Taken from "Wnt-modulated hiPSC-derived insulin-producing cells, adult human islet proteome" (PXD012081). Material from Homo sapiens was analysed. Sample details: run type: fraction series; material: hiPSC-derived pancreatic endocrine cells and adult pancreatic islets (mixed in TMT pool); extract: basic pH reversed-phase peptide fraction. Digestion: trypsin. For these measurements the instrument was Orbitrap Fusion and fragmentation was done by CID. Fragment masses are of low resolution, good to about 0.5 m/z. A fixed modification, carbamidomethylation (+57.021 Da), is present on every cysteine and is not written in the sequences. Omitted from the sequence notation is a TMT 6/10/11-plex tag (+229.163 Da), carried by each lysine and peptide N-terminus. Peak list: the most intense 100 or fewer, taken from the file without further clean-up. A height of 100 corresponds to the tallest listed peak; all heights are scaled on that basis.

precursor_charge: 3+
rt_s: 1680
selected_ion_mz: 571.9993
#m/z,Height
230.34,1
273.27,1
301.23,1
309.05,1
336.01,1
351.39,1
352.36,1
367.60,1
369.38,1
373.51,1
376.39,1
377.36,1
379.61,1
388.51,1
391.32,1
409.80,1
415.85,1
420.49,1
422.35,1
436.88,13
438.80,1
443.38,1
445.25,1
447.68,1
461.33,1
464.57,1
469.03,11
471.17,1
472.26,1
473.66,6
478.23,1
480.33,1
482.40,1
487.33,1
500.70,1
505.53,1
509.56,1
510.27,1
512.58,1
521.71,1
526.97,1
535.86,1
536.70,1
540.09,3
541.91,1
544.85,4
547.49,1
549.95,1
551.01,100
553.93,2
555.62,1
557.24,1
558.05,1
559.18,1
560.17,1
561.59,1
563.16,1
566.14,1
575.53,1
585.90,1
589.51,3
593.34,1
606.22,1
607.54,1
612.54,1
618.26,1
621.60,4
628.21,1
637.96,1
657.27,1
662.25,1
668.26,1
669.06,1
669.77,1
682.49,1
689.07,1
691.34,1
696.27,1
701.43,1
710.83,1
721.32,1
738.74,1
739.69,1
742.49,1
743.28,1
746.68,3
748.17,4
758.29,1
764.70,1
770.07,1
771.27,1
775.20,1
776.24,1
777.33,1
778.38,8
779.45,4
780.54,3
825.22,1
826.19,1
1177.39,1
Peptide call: M[Oxidation]KSDSFAPK 90%
Modified residues: oxidation on M1
Molecular formula: C68[13C]12H131N14[15N]3O21S
Mass error: +1.2 ppm
Share of listed intensity explained: 16%
Protein match: Thyroid hormone receptor-associated protein 3 (THRAP3, Q9Y2W1)
Protein positions: 388-396
Taxon: Homo sapiens
Precursor neutral mass: 1712.976 Da
Assigned peaks:
| m/z | ion |
|---|---|
| 469.03 | b4 2+ |
| 473.66 | y2 |
| 621.60 | b7 2+ |
| 778.38 | y5 |
| 779.45 | y5 isotope |